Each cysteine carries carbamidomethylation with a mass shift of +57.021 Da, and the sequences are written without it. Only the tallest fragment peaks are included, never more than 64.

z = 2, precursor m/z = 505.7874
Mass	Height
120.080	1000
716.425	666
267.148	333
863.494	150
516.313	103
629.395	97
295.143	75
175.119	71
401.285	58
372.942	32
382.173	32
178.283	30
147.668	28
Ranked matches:
1. FFSLDILR | near certain, 99%
PTMs: none
Molecular formula: C49H75N11O12
Mass error: +0.6 ppm
Share of listed intensity explained: 97%
Protein: BTB and MATH domain-containing protein 41 (bath-41, P41886)
Precursor neutral mass: 1009.560 Da
Marked peaks:
m/z 175.119: y1
m/z 401.285: y3
m/z 516.313: y4
m/z 629.395: y5
m/z 716.425: y6
m/z 863.494: y7
m/z 295.143: b2
m/z 382.173: b3
m/z 267.148: a2
m/z 120.080: imm. F

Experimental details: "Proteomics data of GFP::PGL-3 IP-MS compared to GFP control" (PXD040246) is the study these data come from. organism=Caenorhabditis elegans. Immunoprecipitation-mass spectrometry was used to identify protein components of PGL granules in heat-stressed Caenorhabditis elegans embryos. GFP::PGL-3 was pulled down with GFP-Trap beads from extracts of embryos grown at 26 °C and compared with a GFP-only control pull-down. Enzyme used for proteolysis: trypsin. The mass spectrometer used was Orbitrap Exploris 480, with HCD as the fragmentation method.